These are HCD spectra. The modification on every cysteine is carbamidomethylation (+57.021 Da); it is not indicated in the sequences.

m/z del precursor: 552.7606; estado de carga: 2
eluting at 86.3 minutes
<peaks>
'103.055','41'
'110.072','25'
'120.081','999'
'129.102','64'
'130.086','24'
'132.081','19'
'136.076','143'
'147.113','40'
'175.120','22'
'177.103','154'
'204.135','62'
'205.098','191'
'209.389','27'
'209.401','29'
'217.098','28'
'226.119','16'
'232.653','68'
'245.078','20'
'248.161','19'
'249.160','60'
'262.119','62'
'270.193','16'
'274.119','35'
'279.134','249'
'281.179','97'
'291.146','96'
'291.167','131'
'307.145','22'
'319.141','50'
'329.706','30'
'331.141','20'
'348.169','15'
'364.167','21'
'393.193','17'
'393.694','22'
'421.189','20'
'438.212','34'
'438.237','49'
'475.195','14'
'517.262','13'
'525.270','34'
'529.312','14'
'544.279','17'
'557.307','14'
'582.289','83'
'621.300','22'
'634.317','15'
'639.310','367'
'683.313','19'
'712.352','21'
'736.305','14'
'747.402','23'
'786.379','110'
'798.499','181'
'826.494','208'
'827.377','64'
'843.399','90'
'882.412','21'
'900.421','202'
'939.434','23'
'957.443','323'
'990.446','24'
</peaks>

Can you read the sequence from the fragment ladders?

The neutral mass calculated from the precursor m/z 552.7606 and charge 2+ is 1103.507 Da.

The y-ion series, read from the C-terminus, with a start of 19.018 (water plus a proton):
y1 147.113: +128.095 = K
y2 204.135: +57.022 = G
y3 291.167: +87.032 = S
y4 438.237: +147.070 = F
y5 525.270: +87.033 = S
y6 582.289: +57.019 = G
y7 639.310: +57.021 = G
y8 786.379: +147.069 = F
y9 843.399: +57.020 = G
y10 900.421: +57.022 = G
y11 957.443: +57.022 = G
How far from the last y ion to MH+? 147.07 = F

For the b series, read from the N-terminus and start from a proton (1.007):
b2 205.098: +204.091 = a gap that could be F + G
b3 262.119: +57.021 = G
b4 319.141: +57.022 = G

It matches FGGGFGGSFSGK, which is 1103.504 Da by calculation.

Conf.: 0.99
Ions assigned: 120.081 imm(F), 129.102 y(1)-H2O, 130.086 y(1)-NH3, 147.113 y(1), 177.103 a(2), 204.135 y(2), 205.098 b(2), 262.119 b(3), 291.146 a(4), 291.167 y(3), 319.141 b(4), 393.694 y(8)(2+), 438.237 y(4), 525.270 y(5), 582.289 y(6), 621.300 y(7)-H2O, 639.310 y(7), 786.379 y(8), 843.399 y(9), 882.412 y(10)-H2O, 900.421 y(10), 939.434 y(11)-H2O, 957.443 y(11)